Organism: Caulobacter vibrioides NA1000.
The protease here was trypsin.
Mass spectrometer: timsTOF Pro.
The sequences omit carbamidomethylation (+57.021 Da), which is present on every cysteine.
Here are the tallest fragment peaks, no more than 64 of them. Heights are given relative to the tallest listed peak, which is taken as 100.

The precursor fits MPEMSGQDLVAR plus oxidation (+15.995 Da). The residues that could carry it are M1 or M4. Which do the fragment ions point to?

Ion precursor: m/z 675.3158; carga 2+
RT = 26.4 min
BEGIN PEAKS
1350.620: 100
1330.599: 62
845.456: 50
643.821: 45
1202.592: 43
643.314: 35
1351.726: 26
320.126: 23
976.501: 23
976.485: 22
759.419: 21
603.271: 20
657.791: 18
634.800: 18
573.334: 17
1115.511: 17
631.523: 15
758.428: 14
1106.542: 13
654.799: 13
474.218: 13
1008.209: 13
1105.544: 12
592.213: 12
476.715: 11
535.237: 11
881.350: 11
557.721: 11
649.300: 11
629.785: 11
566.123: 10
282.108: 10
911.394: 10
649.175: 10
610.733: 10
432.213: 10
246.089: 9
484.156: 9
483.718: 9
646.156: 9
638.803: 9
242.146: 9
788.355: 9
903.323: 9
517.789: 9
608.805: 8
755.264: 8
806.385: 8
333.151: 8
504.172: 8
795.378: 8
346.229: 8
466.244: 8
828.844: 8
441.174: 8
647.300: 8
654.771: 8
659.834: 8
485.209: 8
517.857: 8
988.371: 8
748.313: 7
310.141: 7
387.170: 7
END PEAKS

site: M1 | peptide: M(+15.99)PEMSGQDLVAR. Agreement with y9 at 976.485, y10 at 1105.544 and y11 at 1202.592 is found for M1 but not for M4.

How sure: 99%
Peak labels:
845.456,y8
643.821,parent-CH4SO 2+ M+1
1202.592,y11
643.314,parent-CH4SO 2+
976.485,y9
573.334,y5
758.428,y7
1106.542,y10 M+1
1105.544,y10
592.213,b5
988.371,b9-NH3
310.141,b3-CH4SO